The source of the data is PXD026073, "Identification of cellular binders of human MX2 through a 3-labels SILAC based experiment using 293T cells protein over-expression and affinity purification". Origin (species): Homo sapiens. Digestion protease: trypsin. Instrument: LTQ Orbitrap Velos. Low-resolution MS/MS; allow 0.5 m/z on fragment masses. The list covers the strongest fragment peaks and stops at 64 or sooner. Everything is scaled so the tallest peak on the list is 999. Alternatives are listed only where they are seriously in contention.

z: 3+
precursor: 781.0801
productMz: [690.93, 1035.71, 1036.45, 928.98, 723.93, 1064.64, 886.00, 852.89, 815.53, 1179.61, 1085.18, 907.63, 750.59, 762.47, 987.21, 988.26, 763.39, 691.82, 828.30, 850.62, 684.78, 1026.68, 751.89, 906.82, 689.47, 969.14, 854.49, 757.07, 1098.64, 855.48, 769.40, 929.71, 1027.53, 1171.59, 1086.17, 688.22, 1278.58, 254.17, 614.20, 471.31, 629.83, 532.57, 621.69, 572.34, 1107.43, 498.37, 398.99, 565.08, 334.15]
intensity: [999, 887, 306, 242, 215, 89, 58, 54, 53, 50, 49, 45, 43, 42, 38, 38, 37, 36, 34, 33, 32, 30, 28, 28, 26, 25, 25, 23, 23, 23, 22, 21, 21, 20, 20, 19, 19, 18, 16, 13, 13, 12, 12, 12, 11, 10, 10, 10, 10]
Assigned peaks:
828.30,y6
750.59,y12++
850.62,y14++ +AE
987.21,y16++ +C[Carbamidomethyl]L
1035.71,y17++ +P
690.93,y17+++
1085.18,y18++ +V
723.93,y18+++
1026.68,y17-H2O++
Hits: {"ATVPC[Carbamidomethyl]LAEKLTSELITH[Carbamidomethyl]IC[Carbamidomethyl]K": "65%", "another sequence or form": "35%"}
Observed mass: 2340.218 Da